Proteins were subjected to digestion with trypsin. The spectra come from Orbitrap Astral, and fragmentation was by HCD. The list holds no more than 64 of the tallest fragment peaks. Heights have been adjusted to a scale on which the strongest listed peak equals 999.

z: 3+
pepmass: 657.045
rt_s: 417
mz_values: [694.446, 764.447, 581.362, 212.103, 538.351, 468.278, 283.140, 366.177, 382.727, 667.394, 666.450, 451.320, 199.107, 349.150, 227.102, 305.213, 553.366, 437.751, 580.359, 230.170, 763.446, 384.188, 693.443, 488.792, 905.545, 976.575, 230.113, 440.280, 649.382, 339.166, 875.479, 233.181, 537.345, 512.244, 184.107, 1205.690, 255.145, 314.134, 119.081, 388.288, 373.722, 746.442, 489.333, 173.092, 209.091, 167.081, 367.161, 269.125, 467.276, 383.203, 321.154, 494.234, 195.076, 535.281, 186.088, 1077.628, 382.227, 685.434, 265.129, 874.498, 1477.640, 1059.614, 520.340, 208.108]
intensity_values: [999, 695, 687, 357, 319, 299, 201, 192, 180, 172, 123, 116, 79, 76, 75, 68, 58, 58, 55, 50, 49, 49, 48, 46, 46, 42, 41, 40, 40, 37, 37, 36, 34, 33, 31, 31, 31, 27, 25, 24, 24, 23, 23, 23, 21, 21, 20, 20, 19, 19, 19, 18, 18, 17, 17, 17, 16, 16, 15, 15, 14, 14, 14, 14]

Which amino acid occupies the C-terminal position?
It is lysine (K).

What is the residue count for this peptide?
It contains 12 residues.

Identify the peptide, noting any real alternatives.
[+304.2071]-YLIPNATQPESK[+304.2071]
Confidence in the match: 99%

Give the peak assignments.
[(173.092, "internal AT"), (184.107, "internal PN-CO"), (186.088, "internal NA"), (199.107, "internal PE-CO"), (209.091, "internal PE-H2O"), (212.103, "internal PN"), (227.102, "internal PE"), (230.113, "internal TQ"), (283.140, "internal PNA"), (305.213, "whole tag"), (314.134, "internal PES"), (373.722, "y4-H2O++"), (382.727, "y4++"), (384.188, "internal PNAT"), (437.751, "y5-H2O++"), (440.280, "a1"), (451.320, "y1"), (468.278, "b1"), (512.244, "internal PNATQ"), (520.340, "y2-H2O"), (538.351, "y2"), (553.366, "a2"), (581.362, "b2"), (649.382, "y3-H2O"), (666.450, "a3"), (667.394, "y3"), (694.446, "b3"), (746.442, "y4-H2O"), (764.447, "y4"), (874.498, "y5-H2O"), (875.479, "y5-NH3"), (905.545, "b5"), (976.575, "b6"), (1059.614, "b7-H2O"), (1077.628, "b7"), (1205.690, "b8")]

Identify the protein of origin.
14-3-3 protein beta/alpha (YWHAB, P31946), residues 106 to 117.